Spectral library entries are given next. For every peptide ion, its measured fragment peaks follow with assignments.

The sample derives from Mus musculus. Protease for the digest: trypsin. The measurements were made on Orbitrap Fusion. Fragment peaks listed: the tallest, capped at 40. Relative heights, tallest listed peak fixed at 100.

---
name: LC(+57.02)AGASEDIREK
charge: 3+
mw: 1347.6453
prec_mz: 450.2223
mass_to_charge: [120.081, 129.066, 129.102, 130.086, 131.117, 133.043, 145.097, 147.113, 155.081, 157.134, 173.473, 175.118, 183.113, 185.092, 204.080, 229.131, 232.075, 233.166, 240.134, 268.129, 274.123, 289.096, 337.162, 339.166, 417.246, 432.255, 438.724, 457.252, 544.284, 545.341, 574.283, 615.322, 638.283, 660.370, 673.314, 716.371, 771.403, 789.411, 876.443, 1004.507]
ab: [23, 18, 32, 16, 39, 15, 21, 22, 37, 15, 17, 15, 16, 24, 41, 15, 23, 19, 14, 58, 18, 26, 18, 31, 22, 21, 28, 100, 100, 77, 27, 83, 27, 39, 25, 34, 14, 20, 62, 41]
ann: [null, null, "y1-H2O", "y1-NH3", null, "Imm-C(cam)", null, "y1", null, null, null, null, null, null, null, null, null, null, null, null, "b2", "internal-C(+57.02)AG", null, null, null, "y3", "y7^2", null, null, "y4", null, null, null, "y5", null, null, "y6-H2O", "y6", "y7", "y9"]
How sure: near certain, 99%

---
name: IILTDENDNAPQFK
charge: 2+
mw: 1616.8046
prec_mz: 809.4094
mass_to_charge: [129.102, 173.474, 187.144, 197.127, 199.181, 211.021, 215.138, 224.060, 226.118, 227.176, 294.182, 396.429, 413.043, 505.136, 519.293, 572.316, 590.331, 596.798, 620.462, 623.695, 653.351, 662.836, 690.640, 704.375, 819.405, 898.996, 933.439, 942.474, 1044.496, 1045.425, 1062.490, 1100.683, 1177.503, 1179.533, 1252.227, 1266.239, 1278.565, 1391.660, 1392.620, 1504.648]
ab: [13, 16, 12, 9, 95, 8, 10, 8, 16, 77, 16, 8, 9, 9, 100, 9, 15, 9, 9, 9, 9, 9, 8, 22, 11, 8, 23, 10, 13, 9, 23, 9, 37, 11, 9, 12, 53, 49, 17, 10]
ann: ["y1-H2O", null, "internal-LT-CO", "internal-LT-H2O", "a2", null, "internal-LT", null, "internal-PQ", "b2", "y2", null, null, null, "y4", null, "y5", null, null, null, null, null, null, "y6", "y7", null, "y8", null, null, null, "y9", null, "y10", null, null, null, "y11", "y12", null, null]
How sure: near certain, 99%

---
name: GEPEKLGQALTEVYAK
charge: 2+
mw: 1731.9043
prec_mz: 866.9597
mass_to_charge: [129.102, 147.113, 199.107, 218.149, 227.102, 244.423, 351.167, 355.198, 381.212, 450.267, 468.276, 480.284, 540.648, 587.368, 599.510, 636.336, 645.363, 654.346, 659.204, 660.878, 666.896, 710.374, 745.412, 773.927, 774.636, 778.814, 814.814, 817.398, 832.428, 853.065, 894.488, 1079.577, 1080.546, 1192.652, 1226.599, 1255.671, 1296.409, 1320.773, 1546.201, 1588.552]
ab: [49, 24, 18, 20, 45, 11, 12, 60, 31, 11, 18, 19, 11, 12, 12, 15, 11, 35, 12, 34, 11, 11, 12, 100, 11, 11, 14, 14, 18, 13, 15, 69, 14, 45, 11, 11, 12, 12, 12, 11]
ann: ["y1-H2O", "y1", "internal-EP-CO", "y2", "internal-EP", null, null, "internal-PEK", "y3", null, null, "y4", null, null, null, "b6-H2O", null, "b6", null, "y12^2", null, "y6", null, "y14^2", null, null, null, null, null, null, "y8", "y10", null, "y11", null, null, null, "y12", null, null]
How sure: near certain, 99%

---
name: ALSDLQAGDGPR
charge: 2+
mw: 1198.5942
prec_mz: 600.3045
mass_to_charge: [129.102, 147.113, 157.133, 185.128, 187.145, 193.718, 211.617, 242.151, 246.180, 316.148, 325.185, 326.189, 329.193, 330.018, 344.141, 353.182, 354.185, 369.173, 382.944, 387.187, 402.808, 479.901, 501.242, 502.236, 509.733, 572.275, 585.750, 642.821, 683.313, 700.330, 785.545, 813.423, 866.273, 928.454, 1006.465, 1015.478, 1016.488, 1050.787, 1162.328, 1166.962]
ab: [23, 20, 96, 38, 11, 11, 10, 12, 16, 12, 20, 34, 94, 11, 11, 26, 32, 11, 12, 18, 11, 11, 47, 12, 11, 58, 11, 11, 21, 67, 11, 33, 12, 24, 10, 75, 100, 10, 11, 11]
ann: [null, null, "a2", "b2", null, null, null, "internal-LQ", null, "internal-LSD", null, null, "y3", null, null, null, null, "b4-H2O", null, "b4", null, null, "y5", null, null, "y6", null, null, "y7-NH3", "y7", null, "y8", null, null, null, "y10", null, null, null, null]
How sure: near certain, 99%